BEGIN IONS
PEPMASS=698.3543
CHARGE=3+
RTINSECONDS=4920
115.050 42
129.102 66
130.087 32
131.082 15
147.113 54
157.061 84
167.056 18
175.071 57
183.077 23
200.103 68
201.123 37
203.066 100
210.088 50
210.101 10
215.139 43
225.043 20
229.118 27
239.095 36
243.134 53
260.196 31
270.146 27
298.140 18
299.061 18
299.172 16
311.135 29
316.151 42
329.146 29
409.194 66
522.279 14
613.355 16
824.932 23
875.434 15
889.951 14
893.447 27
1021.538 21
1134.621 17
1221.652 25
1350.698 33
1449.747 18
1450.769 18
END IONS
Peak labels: 129.102 [y1-H2O], 130.087 [y1-NH3], 147.113 [y1], 175.071 [a2], 200.103 [AQ internal], 201.123 [SL internal], 203.066 [b2], 215.139 [LE-CO internal], 229.118 [DL internal], 243.134 [LE internal], 260.196 [y2], 298.140 [b3-H2O], 299.172 [AQV internal], 311.135 [EAQ-H2O internal], 316.151 [b3], 329.146 [EAQ internal], 409.194 [y3], 522.279 [y4], 824.932 [y14++], 875.434 [y7-H2O], 893.447 [y7], 1021.538 [y8], 1134.621 [y9], 1221.652 [y10], 1350.698 [y11], 1449.747 [y12]
Match: SDLEAQVESLKEELLC[Methylthio]LK (about even, 50%); or SDLEAQVESLKEELIC[Methylthio]LK (about even, 50%)
The sequence fits with Ile and with Leu.
Measured neutral mass: 2092.041 Da

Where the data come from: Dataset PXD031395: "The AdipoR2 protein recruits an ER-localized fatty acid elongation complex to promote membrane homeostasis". The study's record names Caenorhabditis elegans and Homo sapiens. The sample: material: whole worms; extract: anti-HA immunoprecipitate; method: Q Exactive HF, HCD. Digestion: trypsin. Fragmentation mode: HCD.